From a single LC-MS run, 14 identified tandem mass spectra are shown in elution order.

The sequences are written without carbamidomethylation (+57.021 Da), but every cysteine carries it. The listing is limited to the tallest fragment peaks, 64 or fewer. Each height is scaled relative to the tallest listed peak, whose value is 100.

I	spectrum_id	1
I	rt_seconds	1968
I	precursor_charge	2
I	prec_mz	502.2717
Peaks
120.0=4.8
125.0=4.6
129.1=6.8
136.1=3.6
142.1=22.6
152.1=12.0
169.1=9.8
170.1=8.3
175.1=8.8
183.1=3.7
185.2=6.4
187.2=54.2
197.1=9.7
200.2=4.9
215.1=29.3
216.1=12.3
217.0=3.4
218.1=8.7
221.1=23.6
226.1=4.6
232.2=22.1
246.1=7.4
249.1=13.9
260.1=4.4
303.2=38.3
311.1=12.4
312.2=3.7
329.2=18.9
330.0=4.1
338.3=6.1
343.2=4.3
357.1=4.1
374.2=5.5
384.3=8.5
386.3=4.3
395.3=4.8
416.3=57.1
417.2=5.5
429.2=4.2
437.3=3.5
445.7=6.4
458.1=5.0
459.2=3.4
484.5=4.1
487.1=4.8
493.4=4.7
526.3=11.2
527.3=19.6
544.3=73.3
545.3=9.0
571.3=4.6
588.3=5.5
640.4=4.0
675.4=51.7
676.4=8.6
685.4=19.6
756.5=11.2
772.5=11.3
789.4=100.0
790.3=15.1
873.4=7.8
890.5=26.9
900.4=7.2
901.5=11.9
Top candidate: LTNMQLAGR
Reliability: 99%
Mods: none
Cleavages seen: 8 of 8
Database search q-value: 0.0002
Peak annotations: 175.1 y1 | 187.2 a2 | 197.1 b2-H2O | 215.1 b2 | 232.2 y2 | 303.2 y3 | 311.1 b3-H2O | 329.2 b3 | 338.3 y6^2+ | 395.3 y7^2+ | 416.3 y4 | 417.2 y4 iso1 | 493.4 precursor-H2O^2+ | 526.3 y5-H2O | 527.3 y5-NH3 | 544.3 y5 | 545.3 y5 iso1 | 571.3 b5-NH3 | 588.3 b5 | 675.4 y6 | 676.4 y6 iso1 | 772.5 b7 | 789.4 y7 | 790.3 y7 iso1 | 873.4 y8-NH3 | 890.5 y8

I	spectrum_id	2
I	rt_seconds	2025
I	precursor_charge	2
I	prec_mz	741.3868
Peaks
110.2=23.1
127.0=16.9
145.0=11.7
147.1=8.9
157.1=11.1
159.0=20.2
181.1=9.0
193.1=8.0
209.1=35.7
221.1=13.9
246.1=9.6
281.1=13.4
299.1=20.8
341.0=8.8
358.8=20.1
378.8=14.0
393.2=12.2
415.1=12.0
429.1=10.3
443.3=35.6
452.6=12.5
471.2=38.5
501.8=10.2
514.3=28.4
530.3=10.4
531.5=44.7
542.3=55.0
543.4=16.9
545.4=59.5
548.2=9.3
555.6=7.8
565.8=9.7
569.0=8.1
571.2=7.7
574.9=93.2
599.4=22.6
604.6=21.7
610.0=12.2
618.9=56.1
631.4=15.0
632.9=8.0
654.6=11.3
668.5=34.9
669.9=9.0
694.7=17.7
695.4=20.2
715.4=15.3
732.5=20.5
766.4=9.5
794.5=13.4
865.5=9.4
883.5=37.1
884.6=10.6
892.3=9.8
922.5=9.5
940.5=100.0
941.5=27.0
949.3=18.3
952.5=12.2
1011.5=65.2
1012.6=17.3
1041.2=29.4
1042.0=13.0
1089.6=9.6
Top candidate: GYIHAGPAGAGHFVK
Reliability: 99%
Mods: none
Cleavages seen: 10 of 14
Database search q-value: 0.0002
Peak annotations: 110.2 imm(H) | 147.1 y1 | 193.1 a2 | 221.1 b2 | 246.1 y2 | 393.2 y3 | 443.3 a4 | 471.2 b4 | 514.3 a5 | 530.3 y4 | 542.3 b5 | 543.4 b5 iso1 | 545.4 b12^2+ | 571.2 a6 | 574.9 y12^2+ | 599.4 b6 | 618.9 b13^2+ | 631.4 y13^2+ | 668.5 b14^2+ | 715.4 y7 | 732.5 precursor-H2O^2+ | 883.5 y9 | 884.6 y9 iso1 | 940.5 y10 | 941.5 y10 iso1 | 952.5 b11 | 1011.5 y11 | 1012.6 y11 iso1 | 1089.6 b12

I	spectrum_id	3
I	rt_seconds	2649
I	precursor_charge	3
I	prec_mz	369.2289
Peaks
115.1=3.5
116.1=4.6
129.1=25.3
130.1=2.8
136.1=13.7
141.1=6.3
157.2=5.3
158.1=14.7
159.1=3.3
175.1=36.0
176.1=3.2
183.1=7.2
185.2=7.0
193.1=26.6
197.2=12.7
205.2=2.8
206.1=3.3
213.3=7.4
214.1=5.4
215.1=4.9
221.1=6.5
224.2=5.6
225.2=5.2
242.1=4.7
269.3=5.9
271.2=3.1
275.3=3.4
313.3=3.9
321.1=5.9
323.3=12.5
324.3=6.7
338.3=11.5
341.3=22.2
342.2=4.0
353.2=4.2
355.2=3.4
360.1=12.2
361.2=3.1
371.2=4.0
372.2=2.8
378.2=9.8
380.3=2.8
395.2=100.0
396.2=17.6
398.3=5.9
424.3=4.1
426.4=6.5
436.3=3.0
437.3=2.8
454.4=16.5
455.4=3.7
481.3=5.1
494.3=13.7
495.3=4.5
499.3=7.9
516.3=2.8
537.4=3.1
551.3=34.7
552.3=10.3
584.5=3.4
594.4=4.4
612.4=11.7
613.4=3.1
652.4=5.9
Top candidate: KLVITGVGYR
Reliability: 99%
Mods: none
Cleavages seen: 8 of 9
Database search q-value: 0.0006
Peak annotations: 136.1 imm(Y) | 158.1 y1-NH3 | 175.1 y1 | 224.2 b2-H2O | 242.1 b2 | 313.3 a3 | 323.3 b3-H2O | 338.3 y2 | 341.3 b3 | 378.2 y3-NH3 | 395.2 y3 | 396.2 y3 iso1 | 436.3 b4-H2O | 454.4 b4 | 455.4 b4 iso1 | 494.3 y4 | 495.3 y4 iso1 | 551.3 y5 | 552.3 y5 iso1 | 612.4 b6 | 613.4 b6 iso1 | 652.4 y6

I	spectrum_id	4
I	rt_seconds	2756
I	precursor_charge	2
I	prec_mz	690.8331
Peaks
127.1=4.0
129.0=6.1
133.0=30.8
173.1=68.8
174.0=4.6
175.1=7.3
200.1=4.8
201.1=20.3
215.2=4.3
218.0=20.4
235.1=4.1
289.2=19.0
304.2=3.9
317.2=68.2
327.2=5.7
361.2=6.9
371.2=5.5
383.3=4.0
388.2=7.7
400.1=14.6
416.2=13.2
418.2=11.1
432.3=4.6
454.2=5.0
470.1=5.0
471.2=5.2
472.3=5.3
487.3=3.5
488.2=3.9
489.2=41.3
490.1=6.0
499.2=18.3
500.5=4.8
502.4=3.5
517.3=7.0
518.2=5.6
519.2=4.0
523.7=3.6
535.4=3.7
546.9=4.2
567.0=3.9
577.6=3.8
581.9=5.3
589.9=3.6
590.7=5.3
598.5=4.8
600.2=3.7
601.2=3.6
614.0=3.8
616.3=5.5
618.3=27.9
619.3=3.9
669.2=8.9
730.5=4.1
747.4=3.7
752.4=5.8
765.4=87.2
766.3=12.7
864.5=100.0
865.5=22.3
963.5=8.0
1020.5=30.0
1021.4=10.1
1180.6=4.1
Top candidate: TVCGVVFEGQER
Reliability: 99%
Mods: only the fixed ones
Cleavages seen: 10 of 11
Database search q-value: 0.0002
Peak annotations: 173.1 a2 | 175.1 y1 | 201.1 b2 | 304.2 y2 | 361.2 b3 | 383.3 y6^2+ | 400.1 b4-H2O | 418.2 b4 | 432.3 y3 | 471.2 y4-H2O | 472.3 y4-NH3 | 489.2 y4 | 490.1 y4 iso1 | 499.2 b5-H2O | 517.3 b5 | 600.2 y5-H2O | 616.3 b6 | 618.3 y5 | 619.3 y5 iso1 | 747.4 y6-H2O | 765.4 y6 | 766.3 y6 iso1 | 864.5 y7 | 865.5 y7 iso1 | 963.5 y8 | 1020.5 y9 | 1021.4 y9 iso1 | 1180.6 y10

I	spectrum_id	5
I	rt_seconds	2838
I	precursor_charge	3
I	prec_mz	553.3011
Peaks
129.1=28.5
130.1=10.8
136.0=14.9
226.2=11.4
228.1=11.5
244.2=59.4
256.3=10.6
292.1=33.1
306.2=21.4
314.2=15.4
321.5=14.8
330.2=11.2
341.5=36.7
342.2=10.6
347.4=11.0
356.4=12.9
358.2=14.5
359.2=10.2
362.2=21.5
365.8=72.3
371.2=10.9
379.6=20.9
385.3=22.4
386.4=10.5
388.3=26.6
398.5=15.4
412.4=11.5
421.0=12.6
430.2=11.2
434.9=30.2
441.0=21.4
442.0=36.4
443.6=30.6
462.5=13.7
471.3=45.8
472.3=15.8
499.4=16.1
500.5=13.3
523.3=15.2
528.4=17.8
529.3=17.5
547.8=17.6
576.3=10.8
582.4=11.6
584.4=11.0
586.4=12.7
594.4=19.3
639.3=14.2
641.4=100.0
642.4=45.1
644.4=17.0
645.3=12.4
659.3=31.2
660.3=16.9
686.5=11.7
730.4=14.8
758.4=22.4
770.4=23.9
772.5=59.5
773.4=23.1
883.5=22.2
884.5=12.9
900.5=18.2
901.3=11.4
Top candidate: KRNEMVQMGILNPK
Reliability: 99%
Mods: none
Cleavages seen: 8 of 13
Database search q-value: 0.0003
Peak annotations: 129.1 y1-H2O | 226.2 y2-H2O | 244.2 y2 | 330.2 b5^2+ | 358.2 y3 | 443.6 b7^2+ | 471.3 y4 | 472.3 y4 iso1 | 584.4 y5 | 594.4 b10^2+ | 641.4 y6 | 642.4 y6 iso1 | 659.3 b5 | 660.3 b5 iso1 | 730.4 a6 | 758.4 b6 | 772.5 y7 | 773.4 y7 iso1 | 883.5 y8-NH3 | 884.5 y8-NH3 iso1 | 900.5 y8 | 901.3 y8 iso1

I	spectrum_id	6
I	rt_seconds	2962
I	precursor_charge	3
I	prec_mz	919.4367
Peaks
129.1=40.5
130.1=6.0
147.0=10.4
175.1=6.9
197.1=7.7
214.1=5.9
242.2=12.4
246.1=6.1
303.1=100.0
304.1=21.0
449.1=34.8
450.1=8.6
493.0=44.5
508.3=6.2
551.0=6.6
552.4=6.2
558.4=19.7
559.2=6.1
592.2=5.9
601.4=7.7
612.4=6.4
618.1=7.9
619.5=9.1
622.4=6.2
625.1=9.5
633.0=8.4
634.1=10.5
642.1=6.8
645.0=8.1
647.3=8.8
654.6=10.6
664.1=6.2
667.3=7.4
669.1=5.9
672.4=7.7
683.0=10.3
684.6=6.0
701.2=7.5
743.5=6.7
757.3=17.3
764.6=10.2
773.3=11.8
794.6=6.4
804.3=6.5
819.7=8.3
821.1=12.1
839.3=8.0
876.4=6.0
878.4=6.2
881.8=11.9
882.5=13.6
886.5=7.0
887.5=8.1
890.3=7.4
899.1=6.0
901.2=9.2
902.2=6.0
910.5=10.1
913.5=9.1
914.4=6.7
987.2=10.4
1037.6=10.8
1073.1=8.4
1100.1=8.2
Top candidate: LKGPSEATGCDIYGKCEFANPGASVK
Reliability: 99%
Mods: only the fixed ones
Cleavages seen: 15 of 25
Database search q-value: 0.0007
Peak annotations: 129.1 y1-H2O | 147.0 y1 | 214.1 a2 | 242.2 b2 | 246.1 y2 | 558.4 y6 | 559.2 y6 iso1 | 612.4 b6 | 672.4 y7 | 683.0 y13^2+ | 743.5 y8 | 764.6 y14^2+ | 821.1 y15^2+ | 839.3 y24^3+ | 878.4 y16^2+ | 881.8 y25^3+ | 890.3 y9 | 913.5 precursor-H2O^3+ | 987.2 y18^2+ | 1037.6 y19^2+ | 1073.1 y20^2+ | 1100.1 b20^2+

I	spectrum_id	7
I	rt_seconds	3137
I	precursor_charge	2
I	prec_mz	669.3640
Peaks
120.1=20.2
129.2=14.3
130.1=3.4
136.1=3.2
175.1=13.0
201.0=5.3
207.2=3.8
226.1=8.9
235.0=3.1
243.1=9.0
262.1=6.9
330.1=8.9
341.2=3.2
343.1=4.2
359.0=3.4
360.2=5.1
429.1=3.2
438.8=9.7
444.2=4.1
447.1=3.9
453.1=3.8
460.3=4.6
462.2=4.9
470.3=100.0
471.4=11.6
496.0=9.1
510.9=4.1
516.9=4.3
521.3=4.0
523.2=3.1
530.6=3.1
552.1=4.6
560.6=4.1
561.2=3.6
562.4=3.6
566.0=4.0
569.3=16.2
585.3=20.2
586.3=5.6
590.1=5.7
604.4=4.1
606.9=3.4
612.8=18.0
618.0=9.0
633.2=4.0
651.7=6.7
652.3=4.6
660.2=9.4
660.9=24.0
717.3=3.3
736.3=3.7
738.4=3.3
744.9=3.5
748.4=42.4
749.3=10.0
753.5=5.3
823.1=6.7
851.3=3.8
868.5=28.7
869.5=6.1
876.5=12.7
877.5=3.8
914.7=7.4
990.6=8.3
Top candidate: LSFNKYDPVVR
Reliability: 99%
Mods: none
Cleavages seen: 8 of 10
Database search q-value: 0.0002
Peak annotations: 120.1 imm(F) | 136.1 imm(Y) | 175.1 y1 | 201.0 b2 | 330.1 b3-H2O | 438.8 y7^2+ | 444.2 b4-H2O | 462.2 b4 | 470.3 y4 | 471.4 y4 iso1 | 496.0 y8^2+ | 569.3 y9^2+ | 585.3 y5 | 586.3 y5 iso1 | 612.8 y10^2+ | 660.2 precursor-H2O^2+ | 736.3 b6-NH3 | 748.4 y6 | 749.3 y6 iso1 | 753.5 b6 | 868.5 b7 | 869.5 b7 iso1 | 876.5 y7 | 877.5 y7 iso1 | 990.6 y8

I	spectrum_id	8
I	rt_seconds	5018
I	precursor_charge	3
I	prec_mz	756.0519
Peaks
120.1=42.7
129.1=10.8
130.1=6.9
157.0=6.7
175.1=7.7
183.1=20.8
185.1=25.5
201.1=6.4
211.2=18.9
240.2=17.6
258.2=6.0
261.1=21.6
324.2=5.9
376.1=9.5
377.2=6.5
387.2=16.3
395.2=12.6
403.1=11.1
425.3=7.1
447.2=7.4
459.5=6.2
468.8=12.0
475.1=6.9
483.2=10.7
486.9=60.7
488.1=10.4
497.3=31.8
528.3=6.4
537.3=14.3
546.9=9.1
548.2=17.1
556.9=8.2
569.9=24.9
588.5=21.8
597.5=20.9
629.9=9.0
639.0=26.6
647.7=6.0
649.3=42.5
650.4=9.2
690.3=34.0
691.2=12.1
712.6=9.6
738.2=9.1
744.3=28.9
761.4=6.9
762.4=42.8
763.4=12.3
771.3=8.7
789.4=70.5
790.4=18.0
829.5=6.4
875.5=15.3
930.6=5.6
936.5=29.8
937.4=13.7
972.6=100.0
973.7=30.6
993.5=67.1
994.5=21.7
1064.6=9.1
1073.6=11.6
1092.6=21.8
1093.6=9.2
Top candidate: RMDGTEVFGVTTPLITTADGGK
Reliability: 99%
Mods: none
Cleavages seen: 15 of 21
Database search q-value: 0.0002
Peak annotations: 120.1 imm(F) | 129.1 a1 or y1-H2O | 261.1 y3 | 376.1 y4 | 395.2 b7^2+ | 403.1 b3 | 447.2 y5 | 468.8 b8^2+ | 486.9 y10^2+ | 497.3 b9^2+ | 528.3 y11-H2O^2+ | 537.3 y11^2+ | 546.9 b10^2+ | 548.2 y6 | 597.5 b11^2+ | 639.0 b12-H2O^2+ | 647.7 b12^2+ | 649.3 y7 | 650.4 y7 iso1 | 690.3 b6 | 691.2 b6 iso1 | 761.4 a7 | 762.4 y8 | 763.4 y8 iso1 | 771.3 b7-H2O | 789.4 b7 | 790.4 b7 iso1 | 875.5 y9 | 936.5 b8 | 937.4 b8 iso1 | 972.6 y10 | 973.7 y10 iso1 | 993.5 b9 | 994.5 b9 iso1 | 1064.6 a10 | 1073.6 y11 | 1092.6 b10 | 1093.6 b10 iso1

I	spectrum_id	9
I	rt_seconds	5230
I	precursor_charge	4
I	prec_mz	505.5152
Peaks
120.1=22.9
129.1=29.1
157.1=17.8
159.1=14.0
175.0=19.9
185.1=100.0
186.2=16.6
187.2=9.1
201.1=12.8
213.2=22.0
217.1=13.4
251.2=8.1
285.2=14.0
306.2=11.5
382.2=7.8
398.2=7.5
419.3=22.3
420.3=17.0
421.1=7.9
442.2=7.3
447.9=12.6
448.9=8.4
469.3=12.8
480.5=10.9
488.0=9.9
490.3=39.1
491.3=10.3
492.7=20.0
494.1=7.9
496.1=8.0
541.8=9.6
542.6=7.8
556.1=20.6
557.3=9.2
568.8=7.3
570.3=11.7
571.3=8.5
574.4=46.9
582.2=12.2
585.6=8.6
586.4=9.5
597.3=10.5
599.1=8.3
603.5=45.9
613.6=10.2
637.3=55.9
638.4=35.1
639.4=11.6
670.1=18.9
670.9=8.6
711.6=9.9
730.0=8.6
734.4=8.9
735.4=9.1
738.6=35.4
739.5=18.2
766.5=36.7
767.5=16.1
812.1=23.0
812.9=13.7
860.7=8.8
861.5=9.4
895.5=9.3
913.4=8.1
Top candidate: LVSPFHLDTDKEFALMR
Reliability: 99%
Mods: none
Cleavages seen: 14 of 16
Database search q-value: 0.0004
Peak annotations: 120.1 imm(F) | 157.1 y1-H2O | 175.0 y1 | 185.1 a2 | 213.2 b2 | 306.2 y2 | 398.2 b7^2+ | 419.3 y3 | 447.9 y7^2+ | 490.3 y4 | 491.3 y4 iso1 | 556.1 y9^2+ | 574.4 y14^3+ | 603.5 y15^3+ | 613.6 y10^2+ | 637.3 y5 | 670.1 y11^2+ | 738.6 y12^2+ | 766.5 y6 | 767.5 y6 iso1 | 812.1 y13^2+ | 860.7 y14^2+

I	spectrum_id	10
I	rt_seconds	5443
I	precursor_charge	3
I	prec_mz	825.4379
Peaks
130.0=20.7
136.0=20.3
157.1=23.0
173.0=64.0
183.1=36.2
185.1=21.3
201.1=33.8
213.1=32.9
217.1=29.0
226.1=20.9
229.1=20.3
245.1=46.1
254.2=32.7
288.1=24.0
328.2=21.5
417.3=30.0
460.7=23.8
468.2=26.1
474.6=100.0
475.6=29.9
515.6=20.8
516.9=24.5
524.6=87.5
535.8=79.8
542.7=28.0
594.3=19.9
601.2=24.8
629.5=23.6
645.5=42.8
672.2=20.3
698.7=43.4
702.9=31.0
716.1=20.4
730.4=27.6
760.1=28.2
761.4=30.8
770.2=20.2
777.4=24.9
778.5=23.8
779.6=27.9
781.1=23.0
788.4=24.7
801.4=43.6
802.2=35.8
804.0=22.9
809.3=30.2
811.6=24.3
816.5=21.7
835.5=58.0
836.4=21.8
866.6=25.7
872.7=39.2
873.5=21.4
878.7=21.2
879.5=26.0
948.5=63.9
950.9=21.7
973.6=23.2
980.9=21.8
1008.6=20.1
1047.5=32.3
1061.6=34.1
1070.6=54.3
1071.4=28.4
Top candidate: AM(ox)VHSPPVLVLDEPTAGVDIELR
Reliability: 99%
Mods: oxidation on M2
Cleavages seen: 10 of 22
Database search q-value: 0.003
Peak annotations: 157.1 y1-H2O | 201.1 b2-H2O | 288.1 y2 | 417.3 y3 | 524.6 b10^2+ | 535.8 y10^2+ | 629.5 b12-H2O^2+ | 645.5 y5 | 702.9 b13^2+ | 801.4 y7 | 811.6 y15-H2O^2+ | 835.5 b8 | 836.4 b8 iso1 | 872.7 y8 | 948.5 b9 | 973.6 y9 | 1047.5 b10 | 1070.6 y10 | 1071.4 y10 iso1

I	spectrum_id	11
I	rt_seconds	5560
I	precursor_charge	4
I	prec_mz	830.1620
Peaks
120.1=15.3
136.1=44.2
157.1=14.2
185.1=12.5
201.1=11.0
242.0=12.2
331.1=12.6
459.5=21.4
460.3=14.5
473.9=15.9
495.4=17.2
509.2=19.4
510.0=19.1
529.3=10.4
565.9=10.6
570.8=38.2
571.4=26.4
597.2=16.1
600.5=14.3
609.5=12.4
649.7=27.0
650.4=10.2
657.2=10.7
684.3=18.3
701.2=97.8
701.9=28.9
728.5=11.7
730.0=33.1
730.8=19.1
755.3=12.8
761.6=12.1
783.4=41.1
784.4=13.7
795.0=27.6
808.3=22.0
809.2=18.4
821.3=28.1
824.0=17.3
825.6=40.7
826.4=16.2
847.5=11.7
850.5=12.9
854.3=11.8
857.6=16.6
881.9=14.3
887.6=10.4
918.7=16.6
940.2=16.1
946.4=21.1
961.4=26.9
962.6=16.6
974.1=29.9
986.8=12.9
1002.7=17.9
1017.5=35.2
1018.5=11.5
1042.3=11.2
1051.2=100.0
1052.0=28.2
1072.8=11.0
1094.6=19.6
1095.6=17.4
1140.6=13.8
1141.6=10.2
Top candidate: ANHVDFVYAISPGPSICFSDPADEQALLRK
Reliability: 99%
Mods: only the fixed ones
Cleavages seen: 14 of 29
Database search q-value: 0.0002
Peak annotations: 120.1 imm(F) | 136.1 imm(Y) | 473.9 b8^2+ | 509.2 b9^2+ or a5 | 529.3 y4 | 565.9 b10^2+ | 570.8 y10^2+ | 600.5 y5 | 609.5 b11^2+ | 684.3 b6 | 701.2 y19^3+ | 728.5 y6 | 730.0 y20^3+ | 783.4 b7 | 784.4 b7 iso1 | 857.6 y7 | 881.9 y15^2+ | 946.4 b8 | 974.1 y17^2+ | 1002.7 y18^2+ | 1017.5 b9 | 1018.5 b9 iso1 | 1051.2 y19^2+ | 1094.6 y20^2+ | 1140.6 y10 | 1141.6 y10 iso1

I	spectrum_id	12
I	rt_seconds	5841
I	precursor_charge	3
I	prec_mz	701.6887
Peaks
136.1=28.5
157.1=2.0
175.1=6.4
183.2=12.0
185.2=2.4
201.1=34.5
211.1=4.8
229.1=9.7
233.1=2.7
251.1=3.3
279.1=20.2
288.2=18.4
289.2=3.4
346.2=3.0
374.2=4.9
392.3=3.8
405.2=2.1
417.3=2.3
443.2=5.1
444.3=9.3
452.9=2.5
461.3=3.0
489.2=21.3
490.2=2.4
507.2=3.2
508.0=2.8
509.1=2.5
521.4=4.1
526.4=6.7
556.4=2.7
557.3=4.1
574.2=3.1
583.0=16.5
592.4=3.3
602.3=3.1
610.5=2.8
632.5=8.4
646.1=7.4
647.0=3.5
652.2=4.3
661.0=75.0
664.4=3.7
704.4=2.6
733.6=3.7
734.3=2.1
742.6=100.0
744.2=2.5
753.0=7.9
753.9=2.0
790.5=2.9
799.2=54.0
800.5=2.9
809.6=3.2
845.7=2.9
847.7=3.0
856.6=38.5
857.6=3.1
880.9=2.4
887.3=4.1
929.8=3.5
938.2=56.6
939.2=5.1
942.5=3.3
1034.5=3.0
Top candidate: EVYDLYGVLFSGNSDLRR
Reliability: 99%
Mods: none
Cleavages seen: 10 of 17
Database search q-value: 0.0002
Peak annotations: 136.1 imm(Y) | 157.1 y1-H2O | 175.1 y1 | 201.1 a2 | 211.1 b2-H2O | 229.1 b2 | 374.2 b3-H2O | 392.3 b3 | 444.3 y3 | 489.2 b4-H2O or y13-H2O^3+ | 507.2 b4 | 526.4 y9^2+ | 583.0 y10^2+ | 602.3 b5-H2O | 632.5 y11^2+ | 661.0 y12^2+ | 742.6 y13^2+ | 799.2 y14^2+ | 856.6 y15^2+ | 938.2 y16^2+

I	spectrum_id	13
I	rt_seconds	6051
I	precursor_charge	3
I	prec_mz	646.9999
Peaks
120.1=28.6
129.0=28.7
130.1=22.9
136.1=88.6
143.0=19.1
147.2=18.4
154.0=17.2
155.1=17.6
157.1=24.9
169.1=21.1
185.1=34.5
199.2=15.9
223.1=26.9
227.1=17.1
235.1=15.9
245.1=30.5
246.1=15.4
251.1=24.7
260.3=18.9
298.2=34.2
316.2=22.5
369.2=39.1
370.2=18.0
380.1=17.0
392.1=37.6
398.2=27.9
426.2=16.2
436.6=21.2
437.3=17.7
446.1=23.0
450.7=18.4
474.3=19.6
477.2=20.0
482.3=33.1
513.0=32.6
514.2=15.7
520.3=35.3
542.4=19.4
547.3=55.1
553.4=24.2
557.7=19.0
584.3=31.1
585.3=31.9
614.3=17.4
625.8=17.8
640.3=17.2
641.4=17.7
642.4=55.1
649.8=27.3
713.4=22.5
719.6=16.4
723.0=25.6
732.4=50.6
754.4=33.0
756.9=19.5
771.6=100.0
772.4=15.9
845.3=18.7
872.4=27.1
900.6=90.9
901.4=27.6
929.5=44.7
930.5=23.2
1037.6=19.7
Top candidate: YSM(ox)PFFLHPAPDFLIK
Reliability: 99%
Mods: oxidation on M3
Cleavages seen: 9 of 15
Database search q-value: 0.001
Peak annotations: 120.1 imm(F) | 136.1 imm(Y) | 147.2 y1 | 223.1 a2 | 251.1 b2 | 260.3 y2 | 398.2 b3 | 450.7 y8^2+ | 477.2 b4-H2O | 482.3 y12^3+ | 520.3 b8^2+ or y4 | 614.3 a5 | 642.4 b5 | 723.0 y12^2+ | 732.4 y6 | 771.6 y13^2+ | 845.3 y14^2+ | 900.6 y8 | 901.4 y8 iso1 | 1037.6 y9

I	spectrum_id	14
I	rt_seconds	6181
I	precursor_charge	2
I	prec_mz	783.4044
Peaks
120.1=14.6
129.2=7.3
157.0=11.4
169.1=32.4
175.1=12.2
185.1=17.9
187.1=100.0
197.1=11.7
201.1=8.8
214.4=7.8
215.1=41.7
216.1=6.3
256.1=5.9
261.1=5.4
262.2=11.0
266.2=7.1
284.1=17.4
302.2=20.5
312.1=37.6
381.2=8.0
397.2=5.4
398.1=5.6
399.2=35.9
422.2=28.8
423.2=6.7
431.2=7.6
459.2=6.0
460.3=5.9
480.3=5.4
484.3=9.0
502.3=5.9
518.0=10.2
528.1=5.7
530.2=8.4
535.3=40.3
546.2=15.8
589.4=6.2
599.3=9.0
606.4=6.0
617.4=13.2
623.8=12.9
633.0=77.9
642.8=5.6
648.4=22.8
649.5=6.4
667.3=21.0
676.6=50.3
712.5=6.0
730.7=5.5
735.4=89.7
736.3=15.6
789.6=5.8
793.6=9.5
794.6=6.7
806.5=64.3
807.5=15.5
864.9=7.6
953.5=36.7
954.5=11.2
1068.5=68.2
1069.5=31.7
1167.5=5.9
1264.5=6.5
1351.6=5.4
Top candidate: TISPVDFASLLCSR
Reliability: 99%
Mods: only the fixed ones
Cleavages seen: 12 of 13
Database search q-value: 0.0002
Peak annotations: 120.1 imm(F) | 157.0 y1-H2O | 175.1 y1 | 187.1 a2 | 197.1 b2-H2O | 215.1 b2 | 262.2 y2 | 284.1 b3-H2O | 302.2 b3 | 381.2 b4-H2O | 399.2 b4 | 422.2 y3 | 423.2 y3 iso1 | 480.3 b5-H2O | 535.3 y4 | 623.8 y11-H2O^2+ | 633.0 y11^2+ | 648.4 y5 | 649.5 y5 iso1 | 667.3 y12-H2O^2+ | 676.6 y12^2+ | 735.4 y6 | 736.3 y6 iso1 | 806.5 y7 | 807.5 y7 iso1 | 953.5 y8 | 954.5 y8 iso1 | 1068.5 y9 | 1069.5 y9 iso1 | 1167.5 y10 | 1264.5 y11 | 1351.6 y12

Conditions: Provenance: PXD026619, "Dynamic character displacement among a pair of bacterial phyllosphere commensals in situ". The study's record names Rhizobium sp. Leaf68 and Sphingomonas sp. Leaf257. Two leaf commensal bacteria, Sphingomonas Leaf257 and Rhizobium Leaf68, were recovered from Arabidopsis phyllosphere after mono- or co-colonization and their proteomes compared. Growth on agar served as a reference to in planta conditions. The aim was to test whether co-occurrence shifts proteome allocation. Proteins were digested with trypsin. MS/MS on Orbitrap Fusion, fragmentation by HCD. Fragment tolerance: 0.5 m/z.